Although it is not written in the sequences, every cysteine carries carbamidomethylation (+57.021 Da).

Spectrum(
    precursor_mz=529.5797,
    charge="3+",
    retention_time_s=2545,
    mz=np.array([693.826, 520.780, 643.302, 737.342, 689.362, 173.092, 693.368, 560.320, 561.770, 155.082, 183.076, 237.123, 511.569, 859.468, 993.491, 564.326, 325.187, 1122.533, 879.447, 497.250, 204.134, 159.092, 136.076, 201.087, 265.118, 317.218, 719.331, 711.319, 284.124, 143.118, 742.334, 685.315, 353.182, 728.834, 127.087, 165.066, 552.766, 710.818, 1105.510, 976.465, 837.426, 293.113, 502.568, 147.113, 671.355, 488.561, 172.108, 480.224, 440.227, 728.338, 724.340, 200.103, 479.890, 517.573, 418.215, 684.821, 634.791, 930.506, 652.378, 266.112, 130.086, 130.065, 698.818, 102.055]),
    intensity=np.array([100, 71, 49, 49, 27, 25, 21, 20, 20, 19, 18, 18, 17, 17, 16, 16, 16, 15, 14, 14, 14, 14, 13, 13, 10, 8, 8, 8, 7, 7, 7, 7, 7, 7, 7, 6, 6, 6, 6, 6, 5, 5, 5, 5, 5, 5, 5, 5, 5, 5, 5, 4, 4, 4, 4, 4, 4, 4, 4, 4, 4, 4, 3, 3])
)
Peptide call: (ac)-ASTYENWENRFK (fairly confident, 85%); something else (doubtful, 15%)
Monoisotopic mass: 1585.7161 Da
Precursor error: +0.7 ppm
Share of listed intensity explained: 60%
Bonds covered: 9 of 11
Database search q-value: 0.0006
Measured neutral mass: 1585.717 Da
Explained peaks:
ion	m/z
y1	147.113
y4	564.326
y5	693.368
y6	879.447
y6++	440.227
y7	993.491
y7++	497.250
y8	1122.533
y8++	561.770
y9++	643.302
y10++	693.826
y11++	737.342
b2	201.087
y1-NH3	130.086
y7-NH3	976.465
y8-NH3	1105.510
y8-H2O++	552.766
y9-NH3++	634.791
y10-H2O++	684.821
y10-NH3++	685.315
y11-H2O++	728.338
y11-NH3++	728.834
b2-H2O	183.076
b3-H2O	284.124
a2	173.092
int TY-CO	237.123
int TY	265.118
int YE	293.113
immonium E	102.055
immonium Y	136.076
immonium W	159.092

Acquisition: Organism(s): Caenorhabditis elegans. Recorded for this sample: treatment: BS3 cross-linking; dose: 0.5 mM BS3; extract: in-gel trypsin digest of cross-linked bands. The digesting enzyme was trypsin. Acquisition was done on Orbitrap Ascend.